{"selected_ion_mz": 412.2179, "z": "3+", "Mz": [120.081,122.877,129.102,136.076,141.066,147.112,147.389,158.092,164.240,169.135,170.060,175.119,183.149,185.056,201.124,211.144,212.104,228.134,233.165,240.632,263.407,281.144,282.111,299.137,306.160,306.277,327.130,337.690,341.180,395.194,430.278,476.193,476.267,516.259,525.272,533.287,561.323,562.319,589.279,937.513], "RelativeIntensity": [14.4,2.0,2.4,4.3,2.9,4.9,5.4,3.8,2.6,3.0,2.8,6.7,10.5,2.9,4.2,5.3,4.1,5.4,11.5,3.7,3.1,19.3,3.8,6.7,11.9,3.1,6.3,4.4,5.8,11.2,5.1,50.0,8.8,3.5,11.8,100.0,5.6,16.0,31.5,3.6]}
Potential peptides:
- GRM[+15.9949]DLIGGLMR (confidence 99%)
Elemental formula: C50H91N17O15S2
Matched intensity: 55%
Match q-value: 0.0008
Source protein: Sorting nexin (LOC113502258, A0A7E5WFS7)
Residues: 191-201
Species: Trichoplusia ni
Matched peaks: y1-NH3 at 158.09; y1 at 175.12; internal IGG at 228.13; y2 at 306.16; y9^3 at 341.18; b4 at 476.19; y4 at 476.27; y5-NH3 at 516.26; y5 at 533.29; b5 at 589.28

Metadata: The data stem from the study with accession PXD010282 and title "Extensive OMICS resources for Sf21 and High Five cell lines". Species in the dataset: Spodoptera frugiperda and Trichoplusia ni. Experimental condition: strain: High Five; material: cells; extract: tryptic peptides, high pH reversed-phase prefractionated; method: MaxQuant Andromeda peak list, HCD FTMS. Peptides were generated by digestion with trypsin. Multiply charged fragments may be listed at their singly charged m/z, since the data were charge-deconvoluted.